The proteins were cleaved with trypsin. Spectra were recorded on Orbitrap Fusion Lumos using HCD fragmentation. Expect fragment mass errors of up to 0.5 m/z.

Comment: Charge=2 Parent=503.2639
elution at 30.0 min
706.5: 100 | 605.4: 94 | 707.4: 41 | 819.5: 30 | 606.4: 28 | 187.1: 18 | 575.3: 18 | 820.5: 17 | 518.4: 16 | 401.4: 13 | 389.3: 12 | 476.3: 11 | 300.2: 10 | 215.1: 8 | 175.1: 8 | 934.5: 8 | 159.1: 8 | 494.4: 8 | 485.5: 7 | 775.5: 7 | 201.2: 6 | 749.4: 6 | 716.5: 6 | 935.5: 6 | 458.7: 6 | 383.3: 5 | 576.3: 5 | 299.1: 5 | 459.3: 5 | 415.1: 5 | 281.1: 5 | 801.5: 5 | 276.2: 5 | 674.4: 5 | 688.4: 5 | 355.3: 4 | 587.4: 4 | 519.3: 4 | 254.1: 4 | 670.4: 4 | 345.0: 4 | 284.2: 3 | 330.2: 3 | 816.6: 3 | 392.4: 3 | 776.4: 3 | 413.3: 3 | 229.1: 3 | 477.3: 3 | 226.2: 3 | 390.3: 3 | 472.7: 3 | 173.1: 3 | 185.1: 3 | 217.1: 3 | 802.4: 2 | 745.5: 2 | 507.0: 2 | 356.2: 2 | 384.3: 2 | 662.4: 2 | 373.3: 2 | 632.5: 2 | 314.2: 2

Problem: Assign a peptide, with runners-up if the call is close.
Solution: ADLTSELTR
Est. probability: 0.99

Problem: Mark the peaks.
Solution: {"y1": 175.1, "y2": 276.2, "y3": 389.3, "y4": 518.4, "y5": 605.4, "y6": 706.5, "y7": 819.5, "y8": 934.5, "b2": 187.1, "b3": 300.2, "y5-H2O": 587.4, "y6-H2O": 688.4, "y7-H2O": 801.5, "b4-H2O": 383.3, "a2": 159.1, "b4 or y7-H2O^2": 401.4, "y3 M+1": 390.3, "y4 M+1": 519.3, "y5 M+1": 606.4, "y6 M+1": 707.4, "y7 M+1": 820.5, "y8 M+1": 935.5}

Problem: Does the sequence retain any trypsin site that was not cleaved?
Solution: None.